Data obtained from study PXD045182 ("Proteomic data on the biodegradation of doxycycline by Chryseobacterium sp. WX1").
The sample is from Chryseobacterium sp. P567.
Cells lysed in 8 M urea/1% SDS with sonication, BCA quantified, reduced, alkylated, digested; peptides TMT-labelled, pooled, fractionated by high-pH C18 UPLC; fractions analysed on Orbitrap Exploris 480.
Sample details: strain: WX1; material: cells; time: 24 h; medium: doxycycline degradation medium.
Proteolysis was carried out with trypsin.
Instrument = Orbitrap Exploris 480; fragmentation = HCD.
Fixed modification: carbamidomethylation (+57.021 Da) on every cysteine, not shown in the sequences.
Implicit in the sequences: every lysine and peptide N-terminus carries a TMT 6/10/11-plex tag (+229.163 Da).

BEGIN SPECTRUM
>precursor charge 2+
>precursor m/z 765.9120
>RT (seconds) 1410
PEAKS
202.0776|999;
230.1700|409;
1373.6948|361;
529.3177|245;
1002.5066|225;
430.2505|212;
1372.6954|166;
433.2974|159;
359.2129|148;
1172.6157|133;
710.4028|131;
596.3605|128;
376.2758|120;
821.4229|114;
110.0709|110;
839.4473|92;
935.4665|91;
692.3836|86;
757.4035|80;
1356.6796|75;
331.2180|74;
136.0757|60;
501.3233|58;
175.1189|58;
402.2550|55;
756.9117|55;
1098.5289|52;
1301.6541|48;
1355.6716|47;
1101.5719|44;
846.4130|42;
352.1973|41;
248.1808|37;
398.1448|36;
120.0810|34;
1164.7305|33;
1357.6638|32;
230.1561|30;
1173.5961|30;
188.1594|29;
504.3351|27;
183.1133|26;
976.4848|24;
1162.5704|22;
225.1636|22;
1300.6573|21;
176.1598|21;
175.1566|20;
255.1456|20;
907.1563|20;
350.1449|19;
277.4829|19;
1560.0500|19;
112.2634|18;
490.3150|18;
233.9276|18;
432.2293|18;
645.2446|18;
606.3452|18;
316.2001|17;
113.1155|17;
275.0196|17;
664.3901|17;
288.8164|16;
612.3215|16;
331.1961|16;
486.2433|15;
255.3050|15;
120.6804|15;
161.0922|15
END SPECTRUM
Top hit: EAVYENYGK (confidence 0.99)
PTMs: only the fixed ones
Formula: C64[13C]8H109N13[15N]2O21
Precursor error: -2.4 ppm
Intensity explained: 50%
Backbone bonds with an ion: 8 of 8
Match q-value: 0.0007
Measured neutral mass: 1529.809 Da
Specificity: one end was not made by the enzyme
Residues whose order the peaks leave open: none
Identified fragments: imm. Y 136.0757, cleaved tag 230.1700, a1 331.2180, b1 359.2129, y1 376.2758, a2 402.2550, b2 430.2505, y2 433.2974, a3 501.3233, b3 529.3177, y3 596.3605, a4 664.3901, b4 692.3836, y4 710.4028, precursor-H2O^2+ 756.9117, precursor-NH3^2+ 757.4035, b5 821.4229, y5 839.4473, b6 935.4665, y6 1002.5066, b7 1098.5289, y7 1101.5719, y8 1172.6157